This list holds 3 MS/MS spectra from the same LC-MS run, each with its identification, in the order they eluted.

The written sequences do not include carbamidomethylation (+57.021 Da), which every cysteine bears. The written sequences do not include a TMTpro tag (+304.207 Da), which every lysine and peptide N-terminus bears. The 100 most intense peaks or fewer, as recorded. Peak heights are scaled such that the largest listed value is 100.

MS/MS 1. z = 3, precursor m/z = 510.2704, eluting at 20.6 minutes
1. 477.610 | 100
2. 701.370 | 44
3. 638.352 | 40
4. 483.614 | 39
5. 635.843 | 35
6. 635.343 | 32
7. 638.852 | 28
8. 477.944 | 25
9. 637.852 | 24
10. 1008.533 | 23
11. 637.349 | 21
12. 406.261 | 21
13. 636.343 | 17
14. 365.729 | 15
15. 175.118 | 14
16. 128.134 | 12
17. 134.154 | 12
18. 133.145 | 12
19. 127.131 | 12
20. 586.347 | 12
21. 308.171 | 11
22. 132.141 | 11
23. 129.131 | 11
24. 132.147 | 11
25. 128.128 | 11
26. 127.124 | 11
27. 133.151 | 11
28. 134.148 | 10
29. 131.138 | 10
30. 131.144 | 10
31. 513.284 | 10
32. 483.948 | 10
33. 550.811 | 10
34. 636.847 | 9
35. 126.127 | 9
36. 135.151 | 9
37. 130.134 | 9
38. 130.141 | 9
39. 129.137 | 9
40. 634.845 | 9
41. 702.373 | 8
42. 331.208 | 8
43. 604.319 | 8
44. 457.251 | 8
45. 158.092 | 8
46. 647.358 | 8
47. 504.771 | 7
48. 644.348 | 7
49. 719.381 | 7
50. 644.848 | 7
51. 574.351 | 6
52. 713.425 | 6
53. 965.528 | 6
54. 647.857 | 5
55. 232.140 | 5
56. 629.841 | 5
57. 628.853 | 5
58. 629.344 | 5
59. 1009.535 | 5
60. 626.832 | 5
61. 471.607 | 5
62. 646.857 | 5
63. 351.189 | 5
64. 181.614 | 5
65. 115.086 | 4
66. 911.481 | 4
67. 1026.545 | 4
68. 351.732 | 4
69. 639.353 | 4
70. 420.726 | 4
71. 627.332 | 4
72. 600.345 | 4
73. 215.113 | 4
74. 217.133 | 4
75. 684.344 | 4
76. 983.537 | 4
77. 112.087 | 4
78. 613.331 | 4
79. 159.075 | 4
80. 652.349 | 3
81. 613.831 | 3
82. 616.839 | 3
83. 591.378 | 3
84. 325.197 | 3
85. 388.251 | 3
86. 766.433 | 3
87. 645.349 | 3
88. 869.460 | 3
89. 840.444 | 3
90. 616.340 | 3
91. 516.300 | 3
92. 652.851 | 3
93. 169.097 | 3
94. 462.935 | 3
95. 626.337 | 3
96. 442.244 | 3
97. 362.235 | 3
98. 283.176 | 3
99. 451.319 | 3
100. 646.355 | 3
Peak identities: parent-H3PO4^3 = 477.610, y7-H3PO4 = 701.370, parent-H3PO4^3+i = 477.944, b1 = 406.261, b4^2 = 365.729, y1 = 175.118, reporter = 128.134, reporter = 134.154, reporter = 133.145, reporter = 127.131, reporter = 132.141, reporter = 129.131, reporter = 132.147, reporter = 128.128, reporter = 127.124, reporter = 133.151, reporter = 134.148, reporter = 131.138, reporter = 131.144, y10-H3PO4^2 = 513.284, b8-H3PO4^2 = 550.811, reporter = 126.127, reporter = 135.151, reporter = 130.134, reporter = 130.141, reporter = 129.137, y7-H3PO4+i = 702.373, y3 = 331.208, y6-H3PO4 = 604.319, y5-H3PO4 = 457.251, y1-NH3 = 158.092, b3 = 574.351, b4-NH3 = 713.425, y2 = 232.140, b10-H3PO4^2 = 628.853, y7-H3PO4^2 = 351.189, b9-H3PO4^2 = 600.345, y2-NH3 = 215.113, immonium R-NH3 = 112.087, internal PAR = 325.197, b7^2 = 516.300, internal PARPFG = 626.337
Candidate: TPARPFGS[Phospho]VGR - 0.99

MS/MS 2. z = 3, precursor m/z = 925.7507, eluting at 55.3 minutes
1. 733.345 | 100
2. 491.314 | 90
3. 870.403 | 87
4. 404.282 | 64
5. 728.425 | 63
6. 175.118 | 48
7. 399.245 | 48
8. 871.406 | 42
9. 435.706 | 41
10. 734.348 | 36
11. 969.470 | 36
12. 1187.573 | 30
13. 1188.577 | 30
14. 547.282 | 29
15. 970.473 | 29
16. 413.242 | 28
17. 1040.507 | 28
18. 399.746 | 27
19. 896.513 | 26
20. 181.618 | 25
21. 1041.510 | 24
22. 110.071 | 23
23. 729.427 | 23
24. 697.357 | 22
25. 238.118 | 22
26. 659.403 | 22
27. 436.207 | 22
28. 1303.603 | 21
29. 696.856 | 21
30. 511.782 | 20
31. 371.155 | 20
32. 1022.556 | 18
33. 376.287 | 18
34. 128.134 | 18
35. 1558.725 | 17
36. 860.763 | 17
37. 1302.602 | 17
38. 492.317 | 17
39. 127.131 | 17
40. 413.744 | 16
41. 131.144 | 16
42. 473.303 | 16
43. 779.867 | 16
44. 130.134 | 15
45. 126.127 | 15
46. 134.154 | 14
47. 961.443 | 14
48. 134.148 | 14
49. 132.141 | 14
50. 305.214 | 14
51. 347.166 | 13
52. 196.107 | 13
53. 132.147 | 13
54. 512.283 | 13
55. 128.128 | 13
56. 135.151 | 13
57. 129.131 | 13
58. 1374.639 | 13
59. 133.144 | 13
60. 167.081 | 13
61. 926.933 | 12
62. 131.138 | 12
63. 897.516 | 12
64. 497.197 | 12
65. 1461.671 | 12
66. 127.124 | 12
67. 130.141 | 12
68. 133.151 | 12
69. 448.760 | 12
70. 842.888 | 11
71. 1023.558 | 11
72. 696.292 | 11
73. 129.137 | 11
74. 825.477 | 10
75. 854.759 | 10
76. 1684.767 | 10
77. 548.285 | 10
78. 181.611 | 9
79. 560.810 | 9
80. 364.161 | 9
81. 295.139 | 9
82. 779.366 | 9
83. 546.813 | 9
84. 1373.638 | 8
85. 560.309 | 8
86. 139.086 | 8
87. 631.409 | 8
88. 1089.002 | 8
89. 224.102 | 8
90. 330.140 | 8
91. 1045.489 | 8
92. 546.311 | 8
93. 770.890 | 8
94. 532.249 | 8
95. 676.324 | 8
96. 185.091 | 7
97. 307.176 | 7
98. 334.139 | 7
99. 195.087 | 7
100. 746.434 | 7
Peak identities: y7 = 733.345, b2 = 491.314, y8 = 870.403, b1 = 404.282, b5-H3PO4 = 728.425, y1 = 175.118, y8+i = 871.406, y8^2 = 435.706, y7+i = 734.348, y9 = 969.470, y11 = 1187.573, y11+i = 1188.577, y5 = 547.282, y9+i = 970.473, y10 = 1040.507, b7-H3PO4 = 896.513, y10+i = 1041.510, immonium H = 110.071, b5-H3PO4+i = 729.427, b4 = 659.403, y8^2+i = 436.207, y12+i = 1303.603, internal PSAD = 371.155, a1 = 376.287, reporter = 128.134, y12 = 1302.602, b2+i = 492.317, reporter = 127.131, reporter = 131.144, b2-H2O = 473.303, y15^2+i = 779.867, reporter = 130.134, reporter = 126.127, reporter = 134.154, reporter = 134.148, reporter = 132.141, intact tag = 305.214, y3 = 347.166, reporter = 132.147, reporter = 128.128, reporter = 135.151, reporter = 129.131, y13+i = 1374.639, reporter = 133.144, internal SP-H2O = 167.081, reporter = 131.138, b7-H3PO4+i = 897.516, reporter = 127.124, reporter = 130.141, reporter = 133.151, reporter = 129.137, b6-H3PO4 = 825.477, y5+i = 548.285, y15^2 = 779.366, y13 = 1373.638, a4 = 631.409, y3-NH3 = 330.140, y6 = 676.324, internal SP = 185.091, internal ADF = 334.139, internal HG = 195.087
Candidate: VSPAS[Phospho]PAGS[Phospho]PSADFAVHGESLGDR - 0.99

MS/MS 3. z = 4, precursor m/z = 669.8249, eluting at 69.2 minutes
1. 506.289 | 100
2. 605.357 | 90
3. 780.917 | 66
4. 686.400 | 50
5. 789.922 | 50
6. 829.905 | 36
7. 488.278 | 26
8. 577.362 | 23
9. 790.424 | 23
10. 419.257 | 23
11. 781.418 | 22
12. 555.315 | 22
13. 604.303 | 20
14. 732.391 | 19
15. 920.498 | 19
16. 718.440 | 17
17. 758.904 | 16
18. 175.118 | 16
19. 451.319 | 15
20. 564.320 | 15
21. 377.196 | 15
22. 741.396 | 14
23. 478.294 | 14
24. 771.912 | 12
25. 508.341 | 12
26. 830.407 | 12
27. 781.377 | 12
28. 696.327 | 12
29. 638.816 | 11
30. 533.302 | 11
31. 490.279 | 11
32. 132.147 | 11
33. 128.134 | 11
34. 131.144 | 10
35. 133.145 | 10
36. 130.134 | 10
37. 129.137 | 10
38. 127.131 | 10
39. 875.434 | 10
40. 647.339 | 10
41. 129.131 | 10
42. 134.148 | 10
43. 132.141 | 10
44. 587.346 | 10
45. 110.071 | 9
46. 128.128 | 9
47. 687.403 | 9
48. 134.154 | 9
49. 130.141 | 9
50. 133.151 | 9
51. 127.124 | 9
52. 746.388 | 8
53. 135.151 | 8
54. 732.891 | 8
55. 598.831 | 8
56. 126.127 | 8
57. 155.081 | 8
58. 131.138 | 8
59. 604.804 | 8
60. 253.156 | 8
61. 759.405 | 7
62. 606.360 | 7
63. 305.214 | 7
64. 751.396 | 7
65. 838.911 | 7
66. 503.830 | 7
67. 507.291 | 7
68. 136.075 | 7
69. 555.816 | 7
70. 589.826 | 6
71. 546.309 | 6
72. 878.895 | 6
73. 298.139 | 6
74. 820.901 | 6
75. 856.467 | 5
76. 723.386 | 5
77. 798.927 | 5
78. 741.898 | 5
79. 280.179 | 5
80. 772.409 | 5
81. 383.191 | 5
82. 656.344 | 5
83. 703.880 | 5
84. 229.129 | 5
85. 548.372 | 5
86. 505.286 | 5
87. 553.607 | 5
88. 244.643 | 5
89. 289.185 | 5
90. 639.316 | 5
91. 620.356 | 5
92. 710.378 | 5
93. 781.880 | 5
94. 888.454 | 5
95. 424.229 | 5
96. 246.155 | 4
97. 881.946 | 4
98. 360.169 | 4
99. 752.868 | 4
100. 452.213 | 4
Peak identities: b2 = 506.289, b3 = 605.357, y6 = 686.400, y15-H3PO4^2 = 829.905, b2-H2O = 488.278, a3 = 577.362, b1 = 419.257, y10-H3PO4^2 = 555.315, y10^2 = 604.303, b6 = 920.498, b4 = 718.440, y1 = 175.118, y3 = 377.196, a2 = 478.294, y15-H3PO4^2+i = 830.407, y14-H3PO4^2 = 781.377, y12-H3PO4^2 = 696.327, y11-H3PO4^2 = 638.816, y4 = 490.279, reporter = 132.147, reporter = 128.134, reporter = 131.144, reporter = 133.145, reporter = 130.134, reporter = 129.137, reporter = 127.131, reporter = 129.131, reporter = 134.148, reporter = 132.141, b3-H2O = 587.346, reporter = 128.128, y6+i = 687.403, reporter = 134.154, reporter = 130.141, reporter = 133.151, reporter = 127.124, reporter = 135.151, reporter = 126.127, internal PG = 155.081, reporter = 131.138, y10^2+i = 604.804, b3+i = 606.360, intact tag = 305.214, b2+i = 507.291, y10-H3PO4^2+i = 555.816, y15^2 = 878.895, y8-H3PO4 = 856.467, internal DPGL = 383.191, y2-NH3 = 229.129, y11-H3PO4^2+i = 639.316, y14-H3PO4^2+i = 781.880, y2 = 246.155, y3-NH3 = 360.169, y13-H3PO4^2 = 752.868
Candidate: NSVLSDPGLDS[Phospho]PRTS[Phospho]PVIMAR - 0.95 or NSVLSDPGLDS[Phospho]PRT[Phospho]SPVIMAR - 0.05
Positional isomers that this scan does not fully resolve.

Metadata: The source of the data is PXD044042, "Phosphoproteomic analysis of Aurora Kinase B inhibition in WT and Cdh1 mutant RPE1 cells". Organism(s): Homo sapiens. The study asks how inhibition of Aurora kinase B with barasertib changes protein phosphorylation in wild-type and Cdh1 mutant RPE1 cells. Conditions were multiplexed with TMT16 labelling, and phosphopeptides were enriched and analysed; both runs hold the pooled labelled mix. Conditions of this sample: strain: RPE1; material: cells; tmt mix: wild type and Cdh1 mutant, barasertib and untreated. Enzymatic digestion was performed using trypsin. The peptide ions were fragmented by HCD; the mass spectrometer was Orbitrap Eclipse.